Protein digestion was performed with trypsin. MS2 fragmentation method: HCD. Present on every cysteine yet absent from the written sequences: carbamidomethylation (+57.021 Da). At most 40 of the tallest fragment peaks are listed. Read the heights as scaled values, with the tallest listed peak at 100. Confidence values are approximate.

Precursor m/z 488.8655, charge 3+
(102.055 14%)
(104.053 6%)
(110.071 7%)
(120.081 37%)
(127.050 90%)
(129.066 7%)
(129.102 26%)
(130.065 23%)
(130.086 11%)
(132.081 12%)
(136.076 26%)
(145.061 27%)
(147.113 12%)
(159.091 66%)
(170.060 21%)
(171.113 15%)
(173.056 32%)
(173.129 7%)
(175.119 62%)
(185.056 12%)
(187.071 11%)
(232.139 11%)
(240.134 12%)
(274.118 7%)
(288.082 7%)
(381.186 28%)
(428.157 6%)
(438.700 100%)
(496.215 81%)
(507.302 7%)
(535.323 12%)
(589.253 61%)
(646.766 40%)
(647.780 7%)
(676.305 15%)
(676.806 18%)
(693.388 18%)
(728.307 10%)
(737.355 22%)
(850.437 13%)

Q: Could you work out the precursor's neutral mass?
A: 1463.575 Da, from (m/z − 1.00728) × 3.

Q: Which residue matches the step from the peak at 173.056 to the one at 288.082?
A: The step is 115.026; aspartate (D) has residue mass 115.027 and matches it.

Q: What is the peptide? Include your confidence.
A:
1. GDDWN(+0.98)DREWDR [99%]

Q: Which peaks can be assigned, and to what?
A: 102.055 [immonium E], 145.061 [a2], 159.091 [immonium W], 173.056 [b2], 175.119 [y1], 288.082 [b3], 381.186 [y5^2], 438.700 [y6^2], 496.215 [y7^2], 589.253 [y8^2], 646.766 [y9^2]